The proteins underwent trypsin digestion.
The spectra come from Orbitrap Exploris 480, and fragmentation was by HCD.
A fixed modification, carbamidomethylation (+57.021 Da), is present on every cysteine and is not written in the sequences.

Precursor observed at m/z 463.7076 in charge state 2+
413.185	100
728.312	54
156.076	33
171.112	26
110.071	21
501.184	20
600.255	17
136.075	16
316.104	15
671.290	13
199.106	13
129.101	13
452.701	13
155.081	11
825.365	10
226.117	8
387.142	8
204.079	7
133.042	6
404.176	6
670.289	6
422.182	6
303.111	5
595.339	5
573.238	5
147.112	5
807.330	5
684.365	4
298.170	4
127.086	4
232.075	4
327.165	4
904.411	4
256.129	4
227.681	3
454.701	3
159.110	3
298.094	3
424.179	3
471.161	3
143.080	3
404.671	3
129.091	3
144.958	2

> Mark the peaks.
y1 156.08; y2 316.10; y3 387.14; y4 501.18; y5 600.26; y6 671.29; y7 728.31; y8 825.37; y8^2 413.19; b2 199.11; b3 256.13; b4 327.17; y2-H2O 298.09; y8-NH3^2 404.67; a2 171.11; prec-H2O^2 454.70; PG-CO internal 127.09; PG internal 155.08; AC-CO internal 204.08; PGA internal 226.12; AC internal 232.08; immonium H 110.07; immonium C(cam) 133.04

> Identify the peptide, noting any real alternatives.
TPGAVNACH, 0.99